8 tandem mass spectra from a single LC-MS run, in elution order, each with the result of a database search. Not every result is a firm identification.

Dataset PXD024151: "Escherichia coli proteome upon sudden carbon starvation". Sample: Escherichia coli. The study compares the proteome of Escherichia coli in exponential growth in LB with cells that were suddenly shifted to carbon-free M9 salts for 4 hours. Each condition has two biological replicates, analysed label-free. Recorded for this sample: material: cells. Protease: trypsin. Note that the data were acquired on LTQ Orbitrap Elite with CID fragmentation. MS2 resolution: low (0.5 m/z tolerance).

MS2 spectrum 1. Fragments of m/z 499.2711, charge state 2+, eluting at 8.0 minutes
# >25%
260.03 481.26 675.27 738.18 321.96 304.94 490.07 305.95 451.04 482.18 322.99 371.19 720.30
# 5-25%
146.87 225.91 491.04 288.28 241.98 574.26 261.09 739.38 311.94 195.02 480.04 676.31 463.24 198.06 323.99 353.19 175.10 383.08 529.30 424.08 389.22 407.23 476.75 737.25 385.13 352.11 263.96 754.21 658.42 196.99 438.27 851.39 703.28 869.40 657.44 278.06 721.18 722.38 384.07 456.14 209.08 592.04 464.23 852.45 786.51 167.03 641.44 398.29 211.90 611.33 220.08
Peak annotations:
mz,ion
146.87,y1
260.03,y2
389.22,y3
574.26,y5
675.27,y6
451.04,y8^2
195.02,b2
322.99,b3
424.08,b4
738.18,b7
851.39,b8
241.98,y2-H2O
592.04,b6-NH3
720.30,b7-H2O
167.03,a2
304.94,b3-H2O or b6^2
490.07,parent-H2O^2
676.31,y6 iso1
739.38,b7 iso1
Peptide call: N(-17.03)PQTGKEIK (75%)

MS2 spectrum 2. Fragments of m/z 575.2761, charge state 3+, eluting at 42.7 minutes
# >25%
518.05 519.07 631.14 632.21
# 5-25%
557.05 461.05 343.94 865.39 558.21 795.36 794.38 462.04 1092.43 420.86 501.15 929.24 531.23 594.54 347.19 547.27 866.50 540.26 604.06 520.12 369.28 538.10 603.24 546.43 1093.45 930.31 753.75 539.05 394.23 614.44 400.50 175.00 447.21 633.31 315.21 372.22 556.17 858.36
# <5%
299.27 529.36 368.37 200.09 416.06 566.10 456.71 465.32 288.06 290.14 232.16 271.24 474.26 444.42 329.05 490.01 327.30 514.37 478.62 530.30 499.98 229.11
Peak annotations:
mz,ion
175.00,y1
290.14,y2
347.19,y3
795.36,y7
343.94,b6^2
858.36,b8
929.24,b9
465.32,b9^2
1092.43,b10
603.24,b11^2
329.05,y3-H2O
501.15,y5-H2O
420.86,b8-H2O^2
930.31,b9 iso1
1093.45,b10 iso1
Peptide call: RTDAQNTAAYIGN(+0.98)GDR (60%) / RTDAQNTAAYIGNGDR picked at isotope +1 (15%) / RTDAQN(+0.98)TAAYIGNGDR (10%) / RTDAQ(+0.98)NTAAYIGNGDR (5%)

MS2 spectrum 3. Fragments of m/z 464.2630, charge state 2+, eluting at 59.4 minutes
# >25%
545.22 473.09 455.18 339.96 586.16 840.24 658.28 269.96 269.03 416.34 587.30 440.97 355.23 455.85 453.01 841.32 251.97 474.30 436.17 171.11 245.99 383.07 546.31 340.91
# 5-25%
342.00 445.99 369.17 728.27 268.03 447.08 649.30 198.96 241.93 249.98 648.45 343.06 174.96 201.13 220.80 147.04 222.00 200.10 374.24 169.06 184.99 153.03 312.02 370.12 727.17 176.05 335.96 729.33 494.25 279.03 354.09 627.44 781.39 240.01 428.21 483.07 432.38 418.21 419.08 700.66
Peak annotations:
mz,ion
147.04,y1
245.99,y2
416.34,y4
545.22,y5
658.28,y6
729.33,y7
840.24,y8
198.96,b2
269.96,b3
383.07,b4
781.39,b8
251.97,b3-H2O
171.11,a2
241.93,a3
455.18,parent-H2O^2
546.31,y5 iso1
841.32,y8 iso1
Peptide call: SQ(-17.03)AIEGLVK (75%)

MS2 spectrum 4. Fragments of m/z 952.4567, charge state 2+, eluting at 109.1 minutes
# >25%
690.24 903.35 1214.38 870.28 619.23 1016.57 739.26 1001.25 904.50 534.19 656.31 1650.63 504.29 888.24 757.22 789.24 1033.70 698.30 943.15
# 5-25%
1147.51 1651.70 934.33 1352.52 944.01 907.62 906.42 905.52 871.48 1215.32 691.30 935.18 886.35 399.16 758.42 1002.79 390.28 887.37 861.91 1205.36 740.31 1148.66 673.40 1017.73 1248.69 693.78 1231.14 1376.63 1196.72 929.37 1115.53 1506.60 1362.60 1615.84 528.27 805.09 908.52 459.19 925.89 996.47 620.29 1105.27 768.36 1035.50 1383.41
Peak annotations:
mz,ion
390.28,y4
504.29,y5
619.23,y6
690.24,y7
789.24,y8
903.35,y9
1016.57,y10
1147.51,y11
1248.69,y12
1376.63,y13
399.16,b3
528.27,b4
656.31,b5
757.22,b6
888.24,b7
1001.25,b8
1115.53,b9
1214.38,b10
886.35,y9-NH3
739.26,b6-H2O
870.28,b7-H2O
1383.41,b12-NH3
620.29,y6 iso1
691.30,y7 iso1
758.42,b6 iso1
904.50,y9 iso1
1017.73,y10 iso1
1148.66,y11 iso1
1215.32,b10 iso1
Peptide call: (+26.02)-MIQEQTMLNVADNSGAR (90%)
Modified residues: an acetaldehyde adduct on the N-terminus; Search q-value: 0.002

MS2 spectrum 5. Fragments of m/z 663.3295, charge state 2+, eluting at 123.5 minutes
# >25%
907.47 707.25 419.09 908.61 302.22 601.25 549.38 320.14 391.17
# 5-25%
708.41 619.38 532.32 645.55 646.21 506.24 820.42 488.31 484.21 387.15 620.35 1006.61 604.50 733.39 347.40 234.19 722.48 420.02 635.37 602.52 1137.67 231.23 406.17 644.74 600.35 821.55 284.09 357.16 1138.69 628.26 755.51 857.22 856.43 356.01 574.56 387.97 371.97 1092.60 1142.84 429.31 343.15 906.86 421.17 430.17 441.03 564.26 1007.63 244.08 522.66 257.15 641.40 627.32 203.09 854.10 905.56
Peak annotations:
mz,ion
234.19,y2
347.40,y3
604.50,y5
707.25,y6
820.42,y7
907.47,y8
1006.61,y9
1137.67,y10
320.14,b3
419.09,b4
506.24,b5
619.38,b6
722.48,b7
1092.60,b10
302.22,b3-H2O
488.31,b5-H2O
601.25,b6-H2O
391.17,a4
420.02,b4 iso1
708.41,y6 iso1
821.55,y7 iso1
908.61,y8 iso1
1007.63,y9 iso1
1138.69,y10 iso1
Peptide call: TSMVSLCEQLSK (99%)
Modified residues: none; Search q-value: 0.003

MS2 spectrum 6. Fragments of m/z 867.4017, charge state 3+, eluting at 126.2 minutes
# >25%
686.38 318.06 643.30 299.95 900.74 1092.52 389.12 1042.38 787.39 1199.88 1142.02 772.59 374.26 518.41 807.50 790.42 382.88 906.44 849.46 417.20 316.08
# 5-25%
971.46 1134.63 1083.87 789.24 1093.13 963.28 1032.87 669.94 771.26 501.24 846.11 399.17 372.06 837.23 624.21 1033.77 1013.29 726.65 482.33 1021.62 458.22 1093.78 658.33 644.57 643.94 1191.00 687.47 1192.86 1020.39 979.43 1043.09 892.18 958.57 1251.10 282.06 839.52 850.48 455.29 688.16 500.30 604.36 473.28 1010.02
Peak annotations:
mz,ion
374.26,y3
643.30,y6
790.42,y7
1020.39,y9
643.94,y11^2
963.28,y17^2
1042.38,y19^2
1092.52,y20^2
1142.02,y21^2
1199.88,y22^2
318.06,b3
417.20,b4
979.43,b18^2
399.17,b4-H2O
500.30,b5-H2O
Peptide call: TTDVTGTIELPEGVEMVM(+15.99)PGDNIK plus a calcium ion in place of two protons (+37.947 Da), site not determined (80%) / TTDVTGTIELPEGVEM(+15.99)VMPGDNIK plus a calcium ion in place of two protons (+37.947 Da), site not determined (10%)

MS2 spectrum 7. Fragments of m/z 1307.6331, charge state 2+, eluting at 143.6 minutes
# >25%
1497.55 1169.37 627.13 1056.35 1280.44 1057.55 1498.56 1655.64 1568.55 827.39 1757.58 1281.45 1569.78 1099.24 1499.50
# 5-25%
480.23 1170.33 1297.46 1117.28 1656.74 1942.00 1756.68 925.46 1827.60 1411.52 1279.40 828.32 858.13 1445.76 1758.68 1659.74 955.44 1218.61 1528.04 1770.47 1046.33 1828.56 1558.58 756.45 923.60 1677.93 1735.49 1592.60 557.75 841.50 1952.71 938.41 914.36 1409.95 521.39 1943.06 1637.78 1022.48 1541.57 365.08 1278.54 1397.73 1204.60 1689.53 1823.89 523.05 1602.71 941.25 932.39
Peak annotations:
mz,ion
365.08,y3
627.13,y5
827.39,y7
1056.35,y9
1169.37,y10
1297.46,y11
1497.55,y13
1568.55,y14
1655.64,y15
1756.68,y16
1827.60,y17
914.36,y17^2
858.13,b9
1046.33,b11
1117.28,b12
1558.58,b16
1659.74,b17
1279.40,y11-H2O
1280.44,y11-NH3
941.25,b10-H2O
1099.24,b12-H2O
1541.57,b16-NH3
828.32,y7 iso1
1057.55,y9 iso1
1170.33,y10 iso1
1281.45,y11-NH3 iso1
1498.56,y13 iso1
1656.74,y15 iso1
1828.56,y17 iso1
Peptide call: DAN(+0.98)GINSNATSASLQLTQSIFDMSK (75%) / DANGIN(+0.98)SNATSASLQLTQSIFDMSK (10%)

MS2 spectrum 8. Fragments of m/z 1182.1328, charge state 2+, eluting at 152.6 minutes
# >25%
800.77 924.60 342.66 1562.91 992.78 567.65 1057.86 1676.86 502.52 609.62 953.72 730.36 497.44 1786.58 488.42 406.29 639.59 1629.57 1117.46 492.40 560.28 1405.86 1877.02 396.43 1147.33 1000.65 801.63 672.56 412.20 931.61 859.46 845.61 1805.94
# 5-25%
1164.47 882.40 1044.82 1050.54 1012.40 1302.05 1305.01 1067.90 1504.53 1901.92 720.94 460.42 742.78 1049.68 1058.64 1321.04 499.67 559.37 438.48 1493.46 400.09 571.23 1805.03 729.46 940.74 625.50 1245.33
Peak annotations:
mz,ion
488.42,y4
559.37,y5
672.56,y6
729.46,y7
1000.65,y10
1057.86,y11
1805.03,y18
1901.92,y19
940.74,b9-H2O
800.77,y8 or b7
1562.91,y16 or b15
Peptide call: VVMMPLEASSLM(+15.99)GSIAGIAELVK picked at isotope +1 (80%)